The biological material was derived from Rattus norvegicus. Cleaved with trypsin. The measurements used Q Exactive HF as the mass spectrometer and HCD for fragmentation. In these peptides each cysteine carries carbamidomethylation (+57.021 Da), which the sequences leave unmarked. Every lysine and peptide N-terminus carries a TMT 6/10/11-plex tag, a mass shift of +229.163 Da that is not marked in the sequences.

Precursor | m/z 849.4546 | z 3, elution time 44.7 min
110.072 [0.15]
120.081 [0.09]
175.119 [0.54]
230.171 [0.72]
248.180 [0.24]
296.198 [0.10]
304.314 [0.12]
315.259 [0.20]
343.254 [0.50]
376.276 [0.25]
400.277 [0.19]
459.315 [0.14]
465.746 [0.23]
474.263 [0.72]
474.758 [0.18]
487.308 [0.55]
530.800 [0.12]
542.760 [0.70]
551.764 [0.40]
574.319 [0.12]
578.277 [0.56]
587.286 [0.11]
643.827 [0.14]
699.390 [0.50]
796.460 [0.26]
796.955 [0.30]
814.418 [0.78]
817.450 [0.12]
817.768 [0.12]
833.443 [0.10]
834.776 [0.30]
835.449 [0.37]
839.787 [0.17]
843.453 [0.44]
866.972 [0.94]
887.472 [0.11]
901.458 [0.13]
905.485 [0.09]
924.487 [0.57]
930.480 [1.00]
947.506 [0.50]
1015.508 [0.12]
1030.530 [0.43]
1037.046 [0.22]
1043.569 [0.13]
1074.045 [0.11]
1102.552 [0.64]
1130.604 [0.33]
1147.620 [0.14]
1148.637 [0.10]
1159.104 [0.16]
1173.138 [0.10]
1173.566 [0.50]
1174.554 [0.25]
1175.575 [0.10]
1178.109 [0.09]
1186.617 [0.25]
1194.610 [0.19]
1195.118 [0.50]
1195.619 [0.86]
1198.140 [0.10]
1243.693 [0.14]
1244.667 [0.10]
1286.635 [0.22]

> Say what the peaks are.
175.119 → y(1)
230.171 → cleaved tag
315.259 → a(1)
343.254 → b(1)
400.277 → b(2)
459.315 → a(3)
465.746 → y(8)-NH3^2
474.263 → y(4)
487.308 → b(3)
530.800 → y(9)^2
574.319 → y(10)^2
699.390 → b(5)
814.418 → b(6)
843.453 → prec-H2O^3
866.972 → y(16)^2
901.458 → b(7)
924.487 → y(17)^2
930.480 → y(8)-NH3
947.506 → y(8)
1030.530 → y(19)^2
1037.046 → b(18)^2
1043.569 → y(9)-NH3
1074.045 → y(20)^2
1102.552 → y(21)^2
1130.604 → y(10)-NH3
1147.620 → y(10)
1173.566 → b(10)
1178.109 → b(21)-NH3^2
1186.617 → b(21)^2
1243.693 → y(11)-NH3
1286.635 → b(11)

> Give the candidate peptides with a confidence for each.
LGSPDDSNSALLSLPGYRPTTR, high

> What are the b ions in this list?
b1, b2, b3, b5, b6, b7, b10, b11, b18 and b21.

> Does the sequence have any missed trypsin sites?
No.

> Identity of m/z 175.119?
The peak at m/z 175.119 is y(1): the last residue (R), charge 1+.